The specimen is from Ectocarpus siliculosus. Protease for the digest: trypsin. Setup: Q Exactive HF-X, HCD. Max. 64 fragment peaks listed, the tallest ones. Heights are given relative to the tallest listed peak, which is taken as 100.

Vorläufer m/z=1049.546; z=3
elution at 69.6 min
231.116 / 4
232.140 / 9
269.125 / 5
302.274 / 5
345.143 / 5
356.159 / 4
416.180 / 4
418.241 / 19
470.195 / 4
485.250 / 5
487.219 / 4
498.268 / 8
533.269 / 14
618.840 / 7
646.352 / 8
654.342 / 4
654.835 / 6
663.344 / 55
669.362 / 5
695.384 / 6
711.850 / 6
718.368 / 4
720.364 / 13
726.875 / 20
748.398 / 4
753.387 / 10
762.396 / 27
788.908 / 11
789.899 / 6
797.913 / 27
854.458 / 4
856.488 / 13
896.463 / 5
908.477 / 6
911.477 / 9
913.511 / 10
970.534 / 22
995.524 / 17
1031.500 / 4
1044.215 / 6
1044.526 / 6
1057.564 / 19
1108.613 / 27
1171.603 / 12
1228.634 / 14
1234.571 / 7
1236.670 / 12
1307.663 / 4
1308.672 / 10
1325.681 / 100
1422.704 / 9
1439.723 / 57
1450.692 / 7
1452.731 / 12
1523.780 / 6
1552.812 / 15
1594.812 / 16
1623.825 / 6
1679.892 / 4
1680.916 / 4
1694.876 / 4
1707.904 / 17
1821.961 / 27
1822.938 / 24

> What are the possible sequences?
  SPSGRPISNVIQTDAAINPGNSGGPLLDSVGR | 99%

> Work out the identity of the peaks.
232.140,y2
269.125,NPG internal
345.143,QTD internal
356.159,PGNS internal
416.180,QTDA internal
418.241,y4
485.250,b5
498.268,b10 2+
533.269,y5
618.840,b12 2+
646.352,y6
654.342,y14-H2O 2+
654.835,y14-NH3 2+
663.344,y14 2+
669.362,b13 2+
695.384,b7
711.850,y15-NH3 2+
718.368,b14-NH3 2+
720.364,y15 2+
726.875,b14 2+
753.387,b15-H2O 2+
762.396,b15 2+
788.908,b16-H2O 2+
797.913,b16 2+
854.458,b17 2+
856.488,y8
896.463,b9
911.477,b18 2+
913.511,y9
970.534,y10
995.524,b10
1057.564,y11
1108.613,b11
1171.603,y12
1228.634,y13
1236.670,b12
1325.681,y14
1422.704,y15-NH3
1439.723,y15
1452.731,b14
1523.780,b15
1552.812,y16
1594.812,b16
1694.876,y18
1707.904,b17
1821.961,b18

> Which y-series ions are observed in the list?
y2, y4, y5, y6, y8, y9, y10, y11, y12, y13, y14, y15, y16 and y18.

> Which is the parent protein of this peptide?
Serine type protease, similar to Protease Do-like 1, chloroplast (Esi_0142_0050, D7FK95), residues 213 to 244.

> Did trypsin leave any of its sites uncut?
The peptide contains none.

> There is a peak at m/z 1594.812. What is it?
At m/z 1594.812 the ion is b16, which denotes the first 16 residues (SPSGRPISNVIQTDAA), charge 1+.